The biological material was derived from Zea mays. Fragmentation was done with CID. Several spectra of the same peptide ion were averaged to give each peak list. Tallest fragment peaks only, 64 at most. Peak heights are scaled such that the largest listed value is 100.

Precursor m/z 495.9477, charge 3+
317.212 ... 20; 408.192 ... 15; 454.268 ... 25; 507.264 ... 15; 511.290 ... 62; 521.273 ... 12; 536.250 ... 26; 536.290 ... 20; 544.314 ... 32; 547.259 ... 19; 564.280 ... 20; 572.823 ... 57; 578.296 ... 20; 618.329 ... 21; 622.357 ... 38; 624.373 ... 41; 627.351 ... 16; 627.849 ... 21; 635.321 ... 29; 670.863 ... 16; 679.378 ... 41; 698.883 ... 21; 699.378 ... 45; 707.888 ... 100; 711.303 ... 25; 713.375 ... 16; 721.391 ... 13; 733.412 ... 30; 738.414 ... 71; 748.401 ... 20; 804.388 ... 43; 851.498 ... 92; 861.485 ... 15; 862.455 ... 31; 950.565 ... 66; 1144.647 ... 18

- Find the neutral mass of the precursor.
  Using (m/z − 1.00728) × 3, the mass is 1484.821 Da.

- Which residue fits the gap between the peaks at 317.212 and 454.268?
  The interval measures 137.056 and matches histidine (H), residue mass 137.059.

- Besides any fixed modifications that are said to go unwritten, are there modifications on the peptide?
  No, none to report.

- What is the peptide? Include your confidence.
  {"AGNVGHVLNLGHGIK": 0.99}

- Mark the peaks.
  317.212 is y3, 408.192 is int NVGH, 454.268 is y4, 511.290 is y5, 536.250 is b6, 544.314 is y10++, 572.823 is y11++, 622.357 is y12++, 624.373 is y6, 635.321 is b7, 670.863 is y13-NH3++, 679.378 is y13++, 699.378 is y14-NH3++, 707.888 is y14++, 721.391 is y7-NH3, 738.414 is y7, 748.401 is b8, 851.498 is y8, 950.565 is y9, 1144.647 is y11

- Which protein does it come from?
  Uroporphyrinogen decarboxylase, chloroplastic (LES22, O81220), residues 359 to 373.

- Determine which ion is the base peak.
  Peak at m/z 707.888, assigned y14++: the last 14 residues (GNVGHVLNLGHGIK), charge 2+.

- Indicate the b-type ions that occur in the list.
  b6, b7 and b8.